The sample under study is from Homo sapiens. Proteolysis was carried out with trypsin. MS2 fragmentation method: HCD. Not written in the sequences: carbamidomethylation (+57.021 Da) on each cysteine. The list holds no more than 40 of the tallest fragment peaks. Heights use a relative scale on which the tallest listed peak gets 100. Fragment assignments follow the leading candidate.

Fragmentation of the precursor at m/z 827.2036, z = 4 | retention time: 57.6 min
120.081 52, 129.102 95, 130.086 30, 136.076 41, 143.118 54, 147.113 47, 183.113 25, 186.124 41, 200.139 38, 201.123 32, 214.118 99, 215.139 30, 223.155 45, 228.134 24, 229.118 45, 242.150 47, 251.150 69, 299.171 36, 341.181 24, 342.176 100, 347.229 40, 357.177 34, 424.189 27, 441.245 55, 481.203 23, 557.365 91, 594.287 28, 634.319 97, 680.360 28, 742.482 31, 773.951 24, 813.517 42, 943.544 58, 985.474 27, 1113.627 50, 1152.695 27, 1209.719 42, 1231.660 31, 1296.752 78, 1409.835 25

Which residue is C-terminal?
Lysine, written K.

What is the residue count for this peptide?
Residues: 30.

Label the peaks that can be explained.
* 120.081 = imm. F
* 129.102 = y1-H2O
* 130.086 = y1-NH3
* 136.076 = imm. Y
* 147.113 = y1
* 183.113 = internal-LS-H2O
* 186.124 = a2
* 200.139 = internal-QV-CO
* 201.123 = internal-LS
* 214.118 = b2
* 215.139 = internal-IT
* 223.155 = internal-IH-CO
* 228.134 = internal-QV
* 229.118 = internal-VE
* 242.150 = internal-IQ
* 251.150 = internal-IH
* 341.181 = internal-PKD
* 342.176 = b3
* 347.229 = y3
* 357.177 = internal-QVE
* 441.245 = b4
* 557.365 = y5
* 680.360 = internal-PKDPEI
* 742.482 = y7
* 773.951 = y15²⁺
* 813.517 = y8
* 943.544 = y18²⁺
* 1113.627 = y21²⁺
* 1152.695 = y11
* 1209.719 = y12
* 1296.752 = y13
* 1409.835 = y14

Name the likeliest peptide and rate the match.
(carb)-GIQVEIYSFPKDPEIHLSGPLEAGKPITVK (99%)

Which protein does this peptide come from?
Vascular cell adhesion protein 1 (VCAM1, P19320), residues 107 to 136.

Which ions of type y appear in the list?
y1, y3, y5, y7, y8, y11, y12, y13, y14, y15, y18 and y21.

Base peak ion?
At m/z 342.176: b3, corresponding to the first 3 residues (GIQ), charge 1+.